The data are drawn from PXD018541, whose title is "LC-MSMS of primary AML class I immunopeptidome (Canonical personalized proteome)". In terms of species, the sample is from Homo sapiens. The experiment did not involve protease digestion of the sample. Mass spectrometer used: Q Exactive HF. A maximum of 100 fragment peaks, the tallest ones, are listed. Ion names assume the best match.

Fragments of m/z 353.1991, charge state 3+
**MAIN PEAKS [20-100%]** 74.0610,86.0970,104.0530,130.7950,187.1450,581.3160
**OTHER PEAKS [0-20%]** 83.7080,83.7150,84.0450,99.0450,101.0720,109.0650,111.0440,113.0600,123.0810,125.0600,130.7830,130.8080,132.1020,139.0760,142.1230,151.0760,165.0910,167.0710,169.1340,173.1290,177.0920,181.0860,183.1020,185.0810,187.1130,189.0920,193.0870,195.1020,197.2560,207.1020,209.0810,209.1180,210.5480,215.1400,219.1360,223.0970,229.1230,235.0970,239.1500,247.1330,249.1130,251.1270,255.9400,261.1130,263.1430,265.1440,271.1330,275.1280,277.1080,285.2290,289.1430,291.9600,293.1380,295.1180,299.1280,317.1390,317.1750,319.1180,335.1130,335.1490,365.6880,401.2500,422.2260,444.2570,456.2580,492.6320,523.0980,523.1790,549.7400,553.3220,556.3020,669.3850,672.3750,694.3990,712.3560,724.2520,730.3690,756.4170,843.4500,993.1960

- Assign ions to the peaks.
  132.1020	y1
263.1430	y2
556.3020	y4
669.3850	y5
756.4170	y6
843.4500	y7
422.2260	y7²⁺
215.1400	b2
74.0610	a1
187.1450	a2
444.2570	int SSIR
86.0970	Imm-L/I
104.0530	Imm-M

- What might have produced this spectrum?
  TLSSIRHMI [99%]

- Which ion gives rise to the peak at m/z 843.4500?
  At m/z 843.4500 the ion is y7, which denotes the last 7 residues (SSIRHMI), charge 1+.

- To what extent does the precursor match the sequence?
  The mass error is +0.4 ppm, as the calculated m/z is 353.1989.

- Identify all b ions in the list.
  b2.

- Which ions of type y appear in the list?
  y1, y2, y4, y5, y6 and y7.